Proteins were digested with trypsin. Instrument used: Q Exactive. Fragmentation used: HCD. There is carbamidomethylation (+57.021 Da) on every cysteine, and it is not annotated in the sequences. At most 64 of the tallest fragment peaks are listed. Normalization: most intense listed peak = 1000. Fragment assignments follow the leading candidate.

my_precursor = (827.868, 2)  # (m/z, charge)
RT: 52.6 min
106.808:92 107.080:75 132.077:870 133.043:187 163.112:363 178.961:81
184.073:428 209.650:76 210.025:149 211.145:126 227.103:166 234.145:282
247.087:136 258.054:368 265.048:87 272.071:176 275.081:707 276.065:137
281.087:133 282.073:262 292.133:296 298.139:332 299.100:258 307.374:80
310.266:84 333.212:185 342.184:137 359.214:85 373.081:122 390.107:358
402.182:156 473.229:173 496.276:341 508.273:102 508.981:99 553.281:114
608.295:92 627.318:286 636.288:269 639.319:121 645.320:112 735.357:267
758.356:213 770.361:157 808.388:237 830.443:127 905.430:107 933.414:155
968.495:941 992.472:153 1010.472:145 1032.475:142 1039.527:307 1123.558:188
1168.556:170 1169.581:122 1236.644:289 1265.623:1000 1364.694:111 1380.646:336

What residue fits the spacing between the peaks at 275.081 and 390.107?
The step is 115.026; aspartate (D) has residue mass 115.027 and matches it.

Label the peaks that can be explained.
234.145 = y2 +SK | 333.212 = y3 +V | 496.276 = y4 +Y | 627.318 = y5 +M | 758.356 = y6 +M | 968.495 = y8 +PL | 1039.527 = y9 +A | 1168.556 = y10 +E | 1265.623 = y11 +P | 1380.646 = y12 +D | 275.081 = b2 +NC | 390.107 = b3 +D | 258.054 = b2-NH3 | 373.081 = b3-NH3 | 247.087 = a2 | 211.145 = internal-PL | 227.103 = internal-PE | 276.065 = internal-CD | 298.139 = internal-PEA | 342.184 = internal-PLM | 508.273 = internal-PEAPL | 636.288 = internal-PLMMY | 639.319 = internal-PEAPLM | 735.357 = internal-PLMMYV | 133.043 = imm(C(cam))

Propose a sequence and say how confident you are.
NCDPEAPLMMYVSK (0.99)

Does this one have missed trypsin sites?
There are none.

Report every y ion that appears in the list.
y2, y3, y4, y5, y6, y8, y9, y10, y11 and y12.